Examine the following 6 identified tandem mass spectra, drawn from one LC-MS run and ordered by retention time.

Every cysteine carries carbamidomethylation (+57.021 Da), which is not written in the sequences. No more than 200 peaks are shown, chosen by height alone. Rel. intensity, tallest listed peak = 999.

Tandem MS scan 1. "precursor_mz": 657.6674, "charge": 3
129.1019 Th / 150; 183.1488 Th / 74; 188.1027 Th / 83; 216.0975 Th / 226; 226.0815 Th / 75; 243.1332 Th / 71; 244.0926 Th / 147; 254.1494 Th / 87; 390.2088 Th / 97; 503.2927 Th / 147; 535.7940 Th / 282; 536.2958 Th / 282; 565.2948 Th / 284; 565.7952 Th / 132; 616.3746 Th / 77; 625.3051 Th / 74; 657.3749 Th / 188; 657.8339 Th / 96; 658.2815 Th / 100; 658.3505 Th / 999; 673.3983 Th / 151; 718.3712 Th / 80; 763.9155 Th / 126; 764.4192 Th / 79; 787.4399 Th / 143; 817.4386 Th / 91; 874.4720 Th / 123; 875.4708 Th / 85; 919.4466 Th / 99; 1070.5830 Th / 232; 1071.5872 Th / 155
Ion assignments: 390.2088 is y3; 503.2927 is y4; 616.3746 is y5; 673.3983 is y6; 787.4399 is y7; 874.4720 is y8; 763.9155 is y14²⁺; 216.0975 is b2; 188.1027 is a2; 226.0815 is NE-H2O internal; 244.0926 is NE internal; 764.4192 is y14²⁺ M+1; 875.4708 is y8 M+1
Top candidate: NTNDPIKNEASNGLLNTR
Confidence in the match: 0.90
Monoisotopic mass: 1969.9817 Da
Bond coverage: 8 of 17
Residues whose order the peaks leave open: N1-T2, N3-D4, P5-A10, N16-R18

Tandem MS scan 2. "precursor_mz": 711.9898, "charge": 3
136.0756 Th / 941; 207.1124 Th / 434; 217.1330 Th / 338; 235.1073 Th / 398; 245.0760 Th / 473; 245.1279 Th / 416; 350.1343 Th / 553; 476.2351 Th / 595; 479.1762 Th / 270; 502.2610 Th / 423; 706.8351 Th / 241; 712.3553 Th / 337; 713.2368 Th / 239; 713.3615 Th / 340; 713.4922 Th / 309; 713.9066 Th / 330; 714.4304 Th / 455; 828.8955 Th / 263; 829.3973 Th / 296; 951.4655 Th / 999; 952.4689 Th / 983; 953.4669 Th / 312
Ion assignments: 502.2610 is y4; 951.4655 is y9; 476.2351 is y9²⁺; 235.1073 is b2; 350.1343 is b3; 479.1762 is b4; 207.1124 is a2; 217.1330 is PF-CO internal; 245.0760 is DE internal; 245.1279 is PF internal; 136.0756 is Imm-Y; 952.4689 is y9 M+1; 953.4669 is y9 M+2
Top candidate: YADEPFVDVM[+15.9949]PAGSHPETR
Confidence in the match: 0.90
Monoisotopic mass: 2132.9473 Da
Bond coverage: 5 of 18
Residues whose order the peaks leave open: Y1-A2, P5-M10, P11-H15, P16-R19

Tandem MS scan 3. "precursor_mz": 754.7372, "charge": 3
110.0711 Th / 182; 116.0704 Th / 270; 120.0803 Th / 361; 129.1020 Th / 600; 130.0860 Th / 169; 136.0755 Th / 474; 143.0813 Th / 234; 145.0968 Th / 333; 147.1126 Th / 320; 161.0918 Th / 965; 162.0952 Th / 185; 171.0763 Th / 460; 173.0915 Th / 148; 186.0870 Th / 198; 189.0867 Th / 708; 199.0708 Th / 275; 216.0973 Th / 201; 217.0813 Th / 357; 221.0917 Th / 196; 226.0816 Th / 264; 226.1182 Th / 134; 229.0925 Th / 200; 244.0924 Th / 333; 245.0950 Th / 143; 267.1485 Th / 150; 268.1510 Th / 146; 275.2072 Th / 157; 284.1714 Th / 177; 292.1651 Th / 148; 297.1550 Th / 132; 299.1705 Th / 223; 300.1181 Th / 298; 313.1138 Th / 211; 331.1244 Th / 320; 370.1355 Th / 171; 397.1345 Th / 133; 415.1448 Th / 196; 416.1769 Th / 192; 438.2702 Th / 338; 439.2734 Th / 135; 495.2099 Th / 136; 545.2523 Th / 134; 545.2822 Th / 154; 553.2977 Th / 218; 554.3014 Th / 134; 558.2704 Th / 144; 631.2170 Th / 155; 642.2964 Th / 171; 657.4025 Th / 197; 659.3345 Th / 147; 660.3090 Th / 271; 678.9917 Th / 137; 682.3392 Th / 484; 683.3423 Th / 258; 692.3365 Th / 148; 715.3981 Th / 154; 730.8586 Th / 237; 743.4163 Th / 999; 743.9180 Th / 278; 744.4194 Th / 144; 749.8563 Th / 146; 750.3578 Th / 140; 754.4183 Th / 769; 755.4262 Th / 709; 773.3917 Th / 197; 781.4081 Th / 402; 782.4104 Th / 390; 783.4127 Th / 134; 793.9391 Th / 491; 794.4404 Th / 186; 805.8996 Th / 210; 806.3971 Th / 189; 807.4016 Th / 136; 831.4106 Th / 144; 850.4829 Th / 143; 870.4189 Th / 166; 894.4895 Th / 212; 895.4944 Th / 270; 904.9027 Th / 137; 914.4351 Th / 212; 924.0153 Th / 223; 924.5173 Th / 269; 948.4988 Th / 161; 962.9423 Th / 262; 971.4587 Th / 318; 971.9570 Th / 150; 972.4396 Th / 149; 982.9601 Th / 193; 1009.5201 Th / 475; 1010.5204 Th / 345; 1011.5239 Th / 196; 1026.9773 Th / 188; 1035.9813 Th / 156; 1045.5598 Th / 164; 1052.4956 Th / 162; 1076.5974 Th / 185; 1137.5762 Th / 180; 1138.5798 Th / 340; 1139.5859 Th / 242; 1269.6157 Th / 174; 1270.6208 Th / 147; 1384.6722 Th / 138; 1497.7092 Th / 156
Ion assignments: 147.1126 is y1; 948.4988 is y10; 1076.5974 is y11; 743.4163 is y15²⁺; 793.9391 is y16²⁺; 850.4829 is y17²⁺; 924.0153 is y18²⁺; 1045.5598 is y20²⁺; 173.0915 is b2; 416.1769 is b4; 129.1020 is y1-H2O; 130.0860 is y1-NH3; 145.0968 is a2; 120.0803 is Imm-F; 743.9180 is y15²⁺ M+1; 744.4194 is y15²⁺ M+2; 794.4404 is y16²⁺ M+1; 924.5173 is y18²⁺ M+1
Top candidate: TANEFLTPQAIKVEAVSGTSAK
Confidence in the match: 0.90
Monoisotopic mass: 2261.1903 Da
Bond coverage: 8 of 21
Residues whose order the peaks leave open: T1-A2, N3-E4, P8-I11, V13-A21

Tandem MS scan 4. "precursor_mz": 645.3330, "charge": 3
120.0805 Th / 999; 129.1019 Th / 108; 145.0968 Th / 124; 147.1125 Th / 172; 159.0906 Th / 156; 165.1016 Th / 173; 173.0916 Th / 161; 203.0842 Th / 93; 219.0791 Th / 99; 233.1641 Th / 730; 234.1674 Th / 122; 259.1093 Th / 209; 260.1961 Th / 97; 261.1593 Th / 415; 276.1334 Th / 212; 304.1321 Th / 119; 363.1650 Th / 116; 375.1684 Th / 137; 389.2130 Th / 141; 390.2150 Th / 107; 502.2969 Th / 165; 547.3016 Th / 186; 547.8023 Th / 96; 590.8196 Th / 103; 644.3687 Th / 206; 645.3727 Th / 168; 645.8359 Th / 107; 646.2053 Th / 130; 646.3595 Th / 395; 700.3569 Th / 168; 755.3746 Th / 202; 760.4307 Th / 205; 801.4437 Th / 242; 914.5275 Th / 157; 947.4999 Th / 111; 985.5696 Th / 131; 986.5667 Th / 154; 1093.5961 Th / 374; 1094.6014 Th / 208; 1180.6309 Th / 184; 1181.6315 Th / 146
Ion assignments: 147.1125 is y1; 260.1961 is y2; 1093.5961 is y9; 547.3016 is y9²⁺; 1180.6309 is y10; 590.8196 is y10²⁺; 261.1593 is b2; 129.1019 is y1-H2O; 755.3746 is y13-NH3²⁺; 233.1641 is a2; 219.0791 is SM internal; 276.1334 is FQ internal; 363.1650 is FQS internal; 120.0805 is Imm-F; 234.1674 is a2 M+1; 547.8023 is y9²⁺ M+1; 1094.6014 is y9 M+1; 1181.6315 is y10 M+1
Top candidate: LFFQSMSPTEQQHIIK
Confidence in the match: 0.90
Monoisotopic mass: 1932.9768 Da
Bond coverage: 5 of 15
Residues whose order the peaks leave open: L1-F2, F3-M6, P8-I14
Probably mixed in: TAMAIDAIINQK, 2+, precursor 644.85. Ions: 173.0916 is b2; 304.1321 is b3; 375.1684 is b4; 389.2130 is y3; 502.2969 is y4; 801.4437 is y7; 914.5275 is y8; 985.5696 is y9

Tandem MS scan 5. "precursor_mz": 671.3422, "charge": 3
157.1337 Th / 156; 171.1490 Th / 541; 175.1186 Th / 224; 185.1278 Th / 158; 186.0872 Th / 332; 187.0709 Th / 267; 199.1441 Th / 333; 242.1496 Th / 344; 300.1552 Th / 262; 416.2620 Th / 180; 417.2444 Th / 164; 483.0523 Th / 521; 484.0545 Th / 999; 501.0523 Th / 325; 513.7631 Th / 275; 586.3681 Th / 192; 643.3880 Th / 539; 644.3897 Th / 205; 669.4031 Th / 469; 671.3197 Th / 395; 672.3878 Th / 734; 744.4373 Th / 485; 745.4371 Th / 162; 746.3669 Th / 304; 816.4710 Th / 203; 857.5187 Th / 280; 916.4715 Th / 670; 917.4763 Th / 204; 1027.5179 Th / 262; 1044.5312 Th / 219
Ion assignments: 175.1186 is y1; 416.2620 is y4; 586.3681 is y6; 643.3880 is y7; 744.4373 is y8; 857.5187 is y9; 199.1441 is b2; 171.1490 is a2; 242.1496 is IGA internal; 644.3897 is y7 M+1; 745.4371 is y8 M+1
Top candidate: VVAGTGSDM[+15.9949]YSAITGGIGALR
Confidence in the match: 0.90
Monoisotopic mass: 2011.0044 Da
Bond coverage: 7 of 20
Residues whose order the peaks leave open: A3-A12, G16-I17, G18-L20

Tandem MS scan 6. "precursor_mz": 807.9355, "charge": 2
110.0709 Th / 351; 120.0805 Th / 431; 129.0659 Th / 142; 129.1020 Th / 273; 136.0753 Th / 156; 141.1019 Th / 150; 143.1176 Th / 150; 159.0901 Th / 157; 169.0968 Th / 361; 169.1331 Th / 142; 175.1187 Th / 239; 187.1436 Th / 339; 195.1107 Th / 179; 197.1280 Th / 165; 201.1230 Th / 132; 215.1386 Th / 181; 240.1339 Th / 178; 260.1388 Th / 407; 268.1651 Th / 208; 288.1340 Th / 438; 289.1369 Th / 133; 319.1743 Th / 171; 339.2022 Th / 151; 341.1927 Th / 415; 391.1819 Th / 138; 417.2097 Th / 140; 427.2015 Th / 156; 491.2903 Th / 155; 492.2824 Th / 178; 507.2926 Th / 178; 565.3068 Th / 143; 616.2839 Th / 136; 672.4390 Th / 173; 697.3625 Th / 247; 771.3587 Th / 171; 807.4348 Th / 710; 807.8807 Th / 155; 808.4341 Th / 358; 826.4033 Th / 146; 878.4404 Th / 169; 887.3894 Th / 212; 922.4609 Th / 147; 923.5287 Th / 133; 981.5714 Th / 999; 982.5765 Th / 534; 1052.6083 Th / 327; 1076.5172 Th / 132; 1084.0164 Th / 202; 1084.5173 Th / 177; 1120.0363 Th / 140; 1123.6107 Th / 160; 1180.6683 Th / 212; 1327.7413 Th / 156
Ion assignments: 175.1187 is y1; 672.4390 is y6; 981.5714 is y9; 491.2903 is y9²⁺; 1052.6083 is y10; 1180.6683 is y12; 1327.7413 is y13; 288.1340 is b2; 616.2839 is b6-H2O; 260.1388 is a2; 240.1339 is AAP internal; 120.0805 is Imm-F; 159.0901 is Imm-W; 289.1369 is b2 M+1; 982.5765 is y9 M+1
Top candidate: TWFGAAPPDLTLVAR
Confidence in the match: 0.90
Monoisotopic mass: 1613.8566 Da
Bond coverage: 6 of 14
Residues whose order the peaks leave open: T1-W2, G4-A5, P7-D9, L10-A14

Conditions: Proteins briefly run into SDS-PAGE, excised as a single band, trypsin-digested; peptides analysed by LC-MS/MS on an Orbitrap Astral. Conditions of this sample: material: biological traces on historical clothing; extract: SDS-PAGE single band, trypsin digest. Digest: trypsin. The instrument was Orbitrap Astral.